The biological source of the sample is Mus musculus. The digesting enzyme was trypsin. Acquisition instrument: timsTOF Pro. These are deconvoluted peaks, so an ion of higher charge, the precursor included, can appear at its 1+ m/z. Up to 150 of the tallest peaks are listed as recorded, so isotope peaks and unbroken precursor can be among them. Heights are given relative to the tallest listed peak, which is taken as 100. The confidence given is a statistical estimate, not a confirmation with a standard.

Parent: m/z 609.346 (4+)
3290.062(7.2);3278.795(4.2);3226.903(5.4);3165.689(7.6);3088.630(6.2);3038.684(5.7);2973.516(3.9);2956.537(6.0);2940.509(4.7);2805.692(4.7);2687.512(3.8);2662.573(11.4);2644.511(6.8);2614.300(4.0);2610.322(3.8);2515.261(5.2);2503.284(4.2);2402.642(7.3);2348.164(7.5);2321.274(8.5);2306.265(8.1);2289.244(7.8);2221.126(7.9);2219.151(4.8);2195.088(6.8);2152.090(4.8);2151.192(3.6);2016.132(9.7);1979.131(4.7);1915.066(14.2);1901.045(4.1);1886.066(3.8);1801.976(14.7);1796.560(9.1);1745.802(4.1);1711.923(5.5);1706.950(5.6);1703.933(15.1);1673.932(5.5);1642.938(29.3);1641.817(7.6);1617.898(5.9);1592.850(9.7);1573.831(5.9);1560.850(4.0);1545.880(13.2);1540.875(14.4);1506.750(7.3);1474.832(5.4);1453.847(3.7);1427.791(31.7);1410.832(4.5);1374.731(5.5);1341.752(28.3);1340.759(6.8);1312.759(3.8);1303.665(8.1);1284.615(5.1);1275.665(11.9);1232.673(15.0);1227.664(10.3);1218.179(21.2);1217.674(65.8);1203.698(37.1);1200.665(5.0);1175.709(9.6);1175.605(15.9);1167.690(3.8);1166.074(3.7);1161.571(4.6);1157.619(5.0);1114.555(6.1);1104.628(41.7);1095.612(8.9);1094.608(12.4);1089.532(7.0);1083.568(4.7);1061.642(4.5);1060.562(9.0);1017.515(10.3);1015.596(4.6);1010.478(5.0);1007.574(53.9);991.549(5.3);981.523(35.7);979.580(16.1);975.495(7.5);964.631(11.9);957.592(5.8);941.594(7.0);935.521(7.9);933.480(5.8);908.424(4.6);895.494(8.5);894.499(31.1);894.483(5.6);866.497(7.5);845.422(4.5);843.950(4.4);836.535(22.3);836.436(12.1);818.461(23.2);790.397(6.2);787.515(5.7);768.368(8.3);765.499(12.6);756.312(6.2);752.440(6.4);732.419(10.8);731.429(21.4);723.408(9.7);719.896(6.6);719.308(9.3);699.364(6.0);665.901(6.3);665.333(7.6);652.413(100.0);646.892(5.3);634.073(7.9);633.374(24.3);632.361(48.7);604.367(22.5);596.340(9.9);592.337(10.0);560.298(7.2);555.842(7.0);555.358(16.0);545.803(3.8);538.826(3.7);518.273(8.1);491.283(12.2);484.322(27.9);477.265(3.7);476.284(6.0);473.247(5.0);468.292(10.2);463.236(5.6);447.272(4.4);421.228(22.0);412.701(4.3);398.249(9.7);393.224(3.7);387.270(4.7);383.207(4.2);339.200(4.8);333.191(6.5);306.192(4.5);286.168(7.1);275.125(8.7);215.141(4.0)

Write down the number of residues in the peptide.
The peptide has 20 residues.

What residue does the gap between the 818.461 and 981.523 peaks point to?
A gap of 163.062 fits tyrosine (Y), residue mass 163.063.

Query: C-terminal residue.
Lysine, i.e. K.

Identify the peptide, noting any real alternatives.
LQRPHVYLPVHLYGQLVHHK (confidence 0.99)

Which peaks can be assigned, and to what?
421.228: y3
818.461: y7
981.523: y8
1094.608: y9
1427.791: y12
1540.875: y13
1703.933: y14
2321.274: y19
398.249: b3
632.361: b5
731.429: b6
894.499: b7
1007.574: b8
1104.628: b9
1203.698: b10
1340.759: b11
1453.847: b12
1673.932: b14
1801.976: b15
1915.066: b16
2151.192: b18
843.950: y14-NH3 2+
604.367: a5
866.497: a7
979.580: a8
1175.709: a10
1312.759: a11
1217.674: p 2+
447.272: LPVH internal
1095.612: y9 13C
1218.179: p 2+ 13C

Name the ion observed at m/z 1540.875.
m/z 1540.875 = y13; the last 13 residues (LPVHLYGQLVHHK), charge 1+.